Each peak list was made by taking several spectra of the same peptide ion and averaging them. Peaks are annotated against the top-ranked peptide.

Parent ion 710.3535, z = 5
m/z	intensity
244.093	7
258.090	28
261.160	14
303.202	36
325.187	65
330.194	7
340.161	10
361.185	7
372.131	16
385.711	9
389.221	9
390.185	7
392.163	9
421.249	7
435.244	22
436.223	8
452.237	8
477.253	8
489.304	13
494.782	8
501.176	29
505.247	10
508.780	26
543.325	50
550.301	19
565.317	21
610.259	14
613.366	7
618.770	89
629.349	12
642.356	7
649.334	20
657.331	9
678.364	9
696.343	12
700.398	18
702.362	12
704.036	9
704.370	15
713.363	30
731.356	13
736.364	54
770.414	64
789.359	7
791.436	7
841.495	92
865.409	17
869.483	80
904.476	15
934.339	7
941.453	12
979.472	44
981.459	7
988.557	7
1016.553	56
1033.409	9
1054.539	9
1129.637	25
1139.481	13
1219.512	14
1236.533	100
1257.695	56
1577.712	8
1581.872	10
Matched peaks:
ion	m/z
y3	303.202
y5	489.304
y6	649.334
y7	736.364
y8	865.409
y10	1139.481
y11	1236.533
y11^2+	618.770
y14	1577.712
y14^2+	789.359
b6	642.356
b7	770.414
b7^2+	385.711
b8	869.483
b8^2+	435.244
b9	1016.553
b9^2+	508.780
b10	1129.637
b10^2+	565.317
b11	1257.695
b11^2+	629.349
y11-NH3	1219.512
y11-NH3^2+	610.259
a8	841.495
a9	988.557
NE internal	244.093
PC(+57.02) internal	258.090
FL internal	261.160
PC(+57.02)N internal	372.131
FLQ internal	389.221
YPM internal	392.163
PC(+57.02)NE internal	501.176
YPMI internal	505.247
Proposed peptide: LIRDSGQVFLQPLN(+0.98)PQYPMIPC(+57.02)NESC(+57.02)SVVGK
Match probability: 95%
Close rivals: none
Mods: deamidation on N14, carbamidomethylation on C22 and carbamidomethylation on C26 | Calculated monoisotopic mass: 3546.7309 Da | Explained intensity: 68% | Residues whose order the peaks leave open: L1-G6, P12-Y17, P18-I20, C22-N23, S27-V28, V29-K31

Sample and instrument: The biological source of the sample is Escherichia coli. Tandem mass spectra were obtained by HCD.